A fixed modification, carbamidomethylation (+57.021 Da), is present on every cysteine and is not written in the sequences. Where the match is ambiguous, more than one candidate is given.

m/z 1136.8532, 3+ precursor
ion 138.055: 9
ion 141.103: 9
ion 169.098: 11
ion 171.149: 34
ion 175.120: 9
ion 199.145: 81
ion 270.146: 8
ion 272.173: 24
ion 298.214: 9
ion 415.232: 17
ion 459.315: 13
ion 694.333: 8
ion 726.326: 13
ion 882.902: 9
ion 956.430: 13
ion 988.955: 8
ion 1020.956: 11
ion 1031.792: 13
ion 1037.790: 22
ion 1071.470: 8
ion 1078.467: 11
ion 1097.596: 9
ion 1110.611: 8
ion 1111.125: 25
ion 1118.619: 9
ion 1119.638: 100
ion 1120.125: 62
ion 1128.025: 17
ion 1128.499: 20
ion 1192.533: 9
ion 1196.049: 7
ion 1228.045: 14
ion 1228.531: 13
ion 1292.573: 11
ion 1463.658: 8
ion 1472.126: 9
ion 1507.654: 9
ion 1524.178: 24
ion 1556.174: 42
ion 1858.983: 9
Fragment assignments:
y3 +RRK: 459.315
y12^2: 726.326
y15^2 +PTD: 882.902
y16^2 +F: 956.430
y17^2 +E: 1020.956
y18^2 +D: 1078.467
y20^2 +EV: 1192.533
y21^2 +A: 1228.045
y22^2 +E: 1292.573
y25^2 +TEE: 1472.126
y26^2 +A: 1507.654
y27^2 +P: 1556.174
y27^3: 1037.790
b2 +VV: 199.145
b3 +V: 298.214
y12-64^2: 694.333
y17-64^2: 988.955
y21-64^2: 1196.049
y27-64^2: 1524.178
a2: 171.149
int(PAT): 270.146
Matches: {"VVVPATEEEAEVDEFPTDGEM(+15.99)SAQEEDRRK": "good"}
Mass error: +2.0 ppm
Intensity explained: 49%
Cleavages seen: 13 of 29
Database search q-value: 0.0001
From protein: Pescadillo homolog (PES1, O00541)
Residues: 286-315
Taxon: Homo sapiens
Precursor neutral mass: 3407.538 Da
Order not shown by the fragments: T6-E8, E11-V12, P16-D18, G19-D27, R28-K30

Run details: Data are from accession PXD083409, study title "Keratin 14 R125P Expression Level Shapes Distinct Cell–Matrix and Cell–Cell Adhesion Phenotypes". The sample analysed here came from Homo sapiens. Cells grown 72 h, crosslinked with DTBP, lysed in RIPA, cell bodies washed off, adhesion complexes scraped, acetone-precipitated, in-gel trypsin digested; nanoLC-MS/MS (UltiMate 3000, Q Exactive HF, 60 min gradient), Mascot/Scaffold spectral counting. The digesting enzyme was trypsin. The data come from Q Exactive HF.